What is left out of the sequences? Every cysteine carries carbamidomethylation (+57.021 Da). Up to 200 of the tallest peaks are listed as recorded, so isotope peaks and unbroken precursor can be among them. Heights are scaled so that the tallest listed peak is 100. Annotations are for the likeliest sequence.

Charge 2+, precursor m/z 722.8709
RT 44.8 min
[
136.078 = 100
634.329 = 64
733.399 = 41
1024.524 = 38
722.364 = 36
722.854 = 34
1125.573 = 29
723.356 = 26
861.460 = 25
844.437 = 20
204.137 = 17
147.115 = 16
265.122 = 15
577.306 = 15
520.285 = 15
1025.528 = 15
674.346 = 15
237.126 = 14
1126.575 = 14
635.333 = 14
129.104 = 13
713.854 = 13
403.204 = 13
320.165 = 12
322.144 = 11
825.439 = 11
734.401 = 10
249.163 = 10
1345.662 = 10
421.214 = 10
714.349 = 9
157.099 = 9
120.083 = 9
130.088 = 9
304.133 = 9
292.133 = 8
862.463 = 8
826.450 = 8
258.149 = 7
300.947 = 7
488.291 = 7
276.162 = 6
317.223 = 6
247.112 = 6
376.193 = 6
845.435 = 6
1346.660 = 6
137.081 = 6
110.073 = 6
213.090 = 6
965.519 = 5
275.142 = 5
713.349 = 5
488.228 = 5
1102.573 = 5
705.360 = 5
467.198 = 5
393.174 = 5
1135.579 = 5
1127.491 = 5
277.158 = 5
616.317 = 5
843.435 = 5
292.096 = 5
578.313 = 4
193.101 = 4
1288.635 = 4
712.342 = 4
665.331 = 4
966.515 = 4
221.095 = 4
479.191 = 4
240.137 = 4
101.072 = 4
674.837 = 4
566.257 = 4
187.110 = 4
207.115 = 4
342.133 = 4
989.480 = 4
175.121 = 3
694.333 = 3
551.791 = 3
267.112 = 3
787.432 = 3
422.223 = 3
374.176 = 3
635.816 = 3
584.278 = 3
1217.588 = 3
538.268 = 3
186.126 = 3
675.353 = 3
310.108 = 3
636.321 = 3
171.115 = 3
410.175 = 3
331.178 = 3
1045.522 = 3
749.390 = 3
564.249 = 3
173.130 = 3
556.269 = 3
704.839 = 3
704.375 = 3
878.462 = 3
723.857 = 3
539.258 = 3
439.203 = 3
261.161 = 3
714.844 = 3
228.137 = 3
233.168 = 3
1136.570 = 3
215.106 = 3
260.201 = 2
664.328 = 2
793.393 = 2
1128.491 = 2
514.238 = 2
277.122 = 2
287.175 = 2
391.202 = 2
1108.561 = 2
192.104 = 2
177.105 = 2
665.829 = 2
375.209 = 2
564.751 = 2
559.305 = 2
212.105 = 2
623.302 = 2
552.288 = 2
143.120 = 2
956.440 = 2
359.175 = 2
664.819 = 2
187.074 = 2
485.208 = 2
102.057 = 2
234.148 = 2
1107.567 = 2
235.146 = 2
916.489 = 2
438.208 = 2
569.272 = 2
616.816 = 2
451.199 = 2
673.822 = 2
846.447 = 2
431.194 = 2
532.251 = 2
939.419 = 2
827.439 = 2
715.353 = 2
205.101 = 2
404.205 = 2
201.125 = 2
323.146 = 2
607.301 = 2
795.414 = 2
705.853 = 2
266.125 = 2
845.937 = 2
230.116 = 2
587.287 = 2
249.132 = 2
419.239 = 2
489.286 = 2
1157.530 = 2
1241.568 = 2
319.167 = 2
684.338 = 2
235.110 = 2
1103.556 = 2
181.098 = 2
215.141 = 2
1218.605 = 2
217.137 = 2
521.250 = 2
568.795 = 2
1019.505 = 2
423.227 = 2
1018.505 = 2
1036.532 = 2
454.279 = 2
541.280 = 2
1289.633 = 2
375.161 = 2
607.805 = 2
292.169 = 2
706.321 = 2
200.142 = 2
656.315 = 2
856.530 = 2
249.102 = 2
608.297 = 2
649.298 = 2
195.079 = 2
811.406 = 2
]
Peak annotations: Q immonium (101.07), E immonium (102.06), F immonium (120.08), a2+ (129.10), y1-NH3+ (130.09), Y immonium (136.08), Y immonium isotope (137.08), y1+ (147.12), b2+ (157.10), int. GY-CO (193.10), int. QV-CO (200.14), int. GGP (212.11), int. GY (221.10), int. QV (228.14), int. YT-CO (237.13), int. YT-H2O (247.11), y2-H2O+ (258.15), int. YT (265.12), int. YT isotope (266.13), y2+ (276.16), int. FE (277.12), int. YQ (292.13), a3+ (292.17), int. GYT-H2O (304.13), b3+ (320.17), int. GYT (322.14), int. GYT isotope (323.15), int. GGPF (359.18), int. PFE (374.18), int. YQV (391.20), b4-H2O+ (403.20), b4-H2O+ isotope (404.21), b4+ (421.21), int. GYTY (485.21), y4+ (520.29), y5+ (577.31), y5+ isotope (578.31), b5+ (584.28), y6-H2O+ (616.32), y6+ (634.33), y6+ isotope (635.33), y11-H2O++ (635.82), y11-H2O++ isotope (636.32), y12-H2O++ (664.33), y12-NH3++ (664.82), b6-H2O+ (694.33), b6+ (712.34), y7+ (733.40), y7+ isotope (734.40), b7-H2O+ (793.39), b7+ (811.41), y8-NH3+ (844.44), y8-NH3+ isotope (845.44), y8+ (861.46), y8+ isotope (862.46), y9+ (1024.52), y9+ isotope (1025.53), y10-H2O+ (1107.57), y10-H2O+ isotope (1108.56), y10+ (1125.57), y10+ isotope (1126.58), y11+ (1288.64), y11+ isotope (1289.63), y12+ (1345.66), y12+ isotope (1346.66)
ID: VGYTYQVGGPFEK
Probability correct: 99%
Runners-up: none close
Molecular formula: C68H97N15O20; Calculated monoisotopic mass: 1443.7034 Da; Matched intensity: 56%; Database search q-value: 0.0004; Source protein: Energy-coupling factor transporter ATP-binding protein EcfA2 (ecfAB, A0A1D2KUS5); Protein positions: 8-20; Observed mass: 1443.727 Da; Residues the ladder does not order: P10-F11

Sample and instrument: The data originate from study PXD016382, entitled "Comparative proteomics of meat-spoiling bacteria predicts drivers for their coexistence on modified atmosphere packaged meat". The sample: material: bacterial cells; medium: meat simulation medium; time: exponential growth phase. Proteolysis: trypsin. Mass spectrometer: Q Exactive HF-X. Fragmentation method: HCD.